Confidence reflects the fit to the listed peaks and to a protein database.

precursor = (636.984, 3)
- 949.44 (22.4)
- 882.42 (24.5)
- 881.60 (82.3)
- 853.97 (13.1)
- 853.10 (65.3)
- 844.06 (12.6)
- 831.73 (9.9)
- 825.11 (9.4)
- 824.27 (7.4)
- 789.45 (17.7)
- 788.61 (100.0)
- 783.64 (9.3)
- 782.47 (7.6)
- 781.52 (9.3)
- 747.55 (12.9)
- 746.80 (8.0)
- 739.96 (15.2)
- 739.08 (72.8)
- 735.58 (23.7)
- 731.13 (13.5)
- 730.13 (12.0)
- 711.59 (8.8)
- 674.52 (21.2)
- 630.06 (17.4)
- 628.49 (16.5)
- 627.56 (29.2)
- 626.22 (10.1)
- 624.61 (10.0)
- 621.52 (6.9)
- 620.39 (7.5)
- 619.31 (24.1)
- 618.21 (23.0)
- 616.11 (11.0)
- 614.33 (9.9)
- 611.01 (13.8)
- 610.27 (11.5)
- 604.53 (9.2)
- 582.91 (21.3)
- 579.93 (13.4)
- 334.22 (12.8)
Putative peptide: FGEVENC(cam)VLKQDLETK
Conf.: 0.90
Modified residues: carbamidomethylation on C7
Explained intensity: 46%
Bonds covered: 6 of 15
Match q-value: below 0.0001
Precursor neutral mass: 1907.930 Da
Assigned peaks: 674.52 is y11++ | 739.08 is y12++ | 788.61 is y13++ | 853.10 is y14++ | 881.60 is y15++ | 334.22 is b3+ | 831.73 is b14++ | 579.93 is b10-H2O++

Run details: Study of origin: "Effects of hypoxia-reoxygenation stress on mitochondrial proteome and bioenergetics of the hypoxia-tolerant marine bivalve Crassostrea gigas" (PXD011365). Organism of origin: Magallana gigas. The sample: material: gill mitochondria; extract: phosphoprotein-enriched mitochondrial proteins. The digest was prepared with trypsin. Fragment masses are of low resolution, good to about 0.5 m/z.